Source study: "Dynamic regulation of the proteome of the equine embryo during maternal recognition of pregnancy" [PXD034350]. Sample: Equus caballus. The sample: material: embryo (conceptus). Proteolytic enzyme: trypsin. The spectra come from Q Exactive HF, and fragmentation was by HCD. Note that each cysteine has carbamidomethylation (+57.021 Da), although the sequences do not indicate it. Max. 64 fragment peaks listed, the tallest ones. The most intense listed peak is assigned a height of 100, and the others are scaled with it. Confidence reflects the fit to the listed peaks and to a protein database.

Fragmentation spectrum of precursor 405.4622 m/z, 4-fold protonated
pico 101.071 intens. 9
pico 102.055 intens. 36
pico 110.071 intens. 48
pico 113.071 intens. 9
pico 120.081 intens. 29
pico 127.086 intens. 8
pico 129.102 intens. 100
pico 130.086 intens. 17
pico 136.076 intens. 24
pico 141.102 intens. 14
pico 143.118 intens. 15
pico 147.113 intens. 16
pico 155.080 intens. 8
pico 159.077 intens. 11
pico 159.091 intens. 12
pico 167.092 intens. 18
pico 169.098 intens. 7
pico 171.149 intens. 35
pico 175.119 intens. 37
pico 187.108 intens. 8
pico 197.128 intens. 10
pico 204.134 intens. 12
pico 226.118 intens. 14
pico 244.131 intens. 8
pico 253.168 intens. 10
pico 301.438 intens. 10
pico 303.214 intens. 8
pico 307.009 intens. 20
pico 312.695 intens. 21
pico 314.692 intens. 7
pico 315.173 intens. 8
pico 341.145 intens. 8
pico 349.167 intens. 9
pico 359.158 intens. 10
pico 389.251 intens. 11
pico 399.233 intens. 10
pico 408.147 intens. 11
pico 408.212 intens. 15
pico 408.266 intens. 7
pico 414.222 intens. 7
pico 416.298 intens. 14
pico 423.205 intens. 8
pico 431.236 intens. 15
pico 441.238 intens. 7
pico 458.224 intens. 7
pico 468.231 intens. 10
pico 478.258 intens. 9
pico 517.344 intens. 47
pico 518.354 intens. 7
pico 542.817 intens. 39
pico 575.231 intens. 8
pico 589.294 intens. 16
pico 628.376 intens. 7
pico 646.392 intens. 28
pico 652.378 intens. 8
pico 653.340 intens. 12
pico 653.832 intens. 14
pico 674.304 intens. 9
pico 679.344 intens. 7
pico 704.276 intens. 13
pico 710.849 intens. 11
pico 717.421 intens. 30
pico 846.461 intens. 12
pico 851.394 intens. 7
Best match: VVDKDSEEAETIRK (firm)
Modified residues: none
Elemental formula: C67H115N19O27
Mass error: -0.8 ppm
Intensity explained: 41%
Backbone bonds with an ion: 10 of 13
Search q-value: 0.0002
From protein: Poly [ADP-ribose] polymerase (PARP1, A0A3Q2HCI1)
Precursor neutral mass: 1617.820 Da
Fragment ions: 147.113: y1, 303.214: y2, 416.298: y3, 517.344: y4, 646.392: y5, 717.421: y6, 846.461: y7, 589.294: y10²⁺, 653.340: y11²⁺, 710.849: y12²⁺, 129.102: y1-H2O, 130.086: y1-NH3, 628.376: y5-H2O, 314.692: y5-H2O²⁺, 171.149: a2, 359.158: int. DKD, 458.224: int. VDKD, 102.055: Imm-E